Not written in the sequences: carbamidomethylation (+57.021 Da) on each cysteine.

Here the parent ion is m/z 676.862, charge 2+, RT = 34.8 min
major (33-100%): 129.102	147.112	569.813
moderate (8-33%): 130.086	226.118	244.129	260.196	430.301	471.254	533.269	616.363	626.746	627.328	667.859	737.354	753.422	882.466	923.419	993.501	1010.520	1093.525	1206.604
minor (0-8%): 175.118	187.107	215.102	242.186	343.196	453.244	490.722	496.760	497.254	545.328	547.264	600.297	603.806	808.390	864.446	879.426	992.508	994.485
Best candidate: VDKQEHADGLLK (0.99)
Formula: C58H97N17O20 | Calculated mass: 1351.7096 Da | Matched intensity: 91% | Bond coverage: 11 of 11 | Source protein: Probable ATP-dependent RNA helicase DDX46 (DDX46, Q7L014) | Position in protein: 626-637 | Measured neutral mass: 1351.709 Da
Labelled peaks: 147.112 -> y1+; 260.196 -> y2+; 430.301 -> y4+; 545.328 -> y5+; 616.363 -> y6+; 753.422 -> y7+; 882.466 -> y8+; 1010.520 -> y9+; 569.813 -> y10++; 627.328 -> y11++; 215.102 -> b2+; 343.196 -> b3+; 471.254 -> b4+; 600.297 -> b5+; 737.354 -> b6+; 808.390 -> b7+; 923.419 -> b8+; 490.722 -> b9++; 1093.525 -> b10+; 547.264 -> b10++; 1206.604 -> b11+; 603.806 -> b11++; 129.102 -> y1-H2O+; 130.086 -> y1-NH3+; 242.186 -> y2-H2O+; 864.446 -> y8-H2O+; 992.508 -> y9-H2O+; 993.501 -> y9-NH3+; 496.760 -> y9-H2O++; 497.254 -> y9-NH3++; 453.244 -> b4-H2O+; 187.107 -> a2+; 667.859 -> precursor-H2O++; 244.129 -> int(DK)

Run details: The sample is from Homo sapiens. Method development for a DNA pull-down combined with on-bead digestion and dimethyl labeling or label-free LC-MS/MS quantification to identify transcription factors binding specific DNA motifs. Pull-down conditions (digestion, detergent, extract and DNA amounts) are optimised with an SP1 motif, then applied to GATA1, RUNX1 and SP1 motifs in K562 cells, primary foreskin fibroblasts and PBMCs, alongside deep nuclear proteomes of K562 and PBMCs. Recorded for this sample: strain: K562; treatment: none (nuclear proteome); extract: nuclear extract, FASP digest; method: label-free, UPS2 spike-in. Fragmentation technique: HCD.